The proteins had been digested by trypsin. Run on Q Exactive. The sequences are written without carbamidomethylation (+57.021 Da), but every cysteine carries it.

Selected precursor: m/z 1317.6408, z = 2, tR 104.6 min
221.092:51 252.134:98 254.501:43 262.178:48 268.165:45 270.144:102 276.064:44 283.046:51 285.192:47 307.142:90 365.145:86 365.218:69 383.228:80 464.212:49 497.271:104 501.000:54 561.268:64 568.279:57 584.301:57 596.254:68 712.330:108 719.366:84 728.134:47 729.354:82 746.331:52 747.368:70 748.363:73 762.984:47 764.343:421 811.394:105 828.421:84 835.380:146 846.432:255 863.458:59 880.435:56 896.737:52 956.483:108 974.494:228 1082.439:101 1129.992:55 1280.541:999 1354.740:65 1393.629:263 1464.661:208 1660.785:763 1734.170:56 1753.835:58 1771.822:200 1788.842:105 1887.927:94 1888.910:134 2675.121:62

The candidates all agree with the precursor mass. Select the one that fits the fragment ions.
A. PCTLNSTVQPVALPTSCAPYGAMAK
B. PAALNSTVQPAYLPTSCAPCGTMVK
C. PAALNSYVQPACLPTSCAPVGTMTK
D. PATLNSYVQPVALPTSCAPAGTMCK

Final answer: D, PATLNSYVQPVALPTSCAPAGTMCK.

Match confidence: almost certain
Ion assignments: 252.13: b3-H2O; 268.17: int PVA; 270.14: b3; 307.14: y2; 365.15: int NSY; 365.22: b4-H2O; 383.23: b4; 464.21: int NSYV; 497.27: b5; 584.30: b6; 596.25: y5; 719.37: a7; 729.35: b7-H2O; 746.33: y7-H2O; 747.37: b7; 764.34: y7; 828.42: b8-H2O; 835.38: y8; 846.43: b8; 956.48: b9-H2O; 974.49: b9; 1082.44: y10; 1280.54: y12; 1354.74: b13; 1393.63: y13; 1464.66: y14; 1660.79: y16; 1771.82: y17-NH3; 1788.84: y17; 1887.93: y18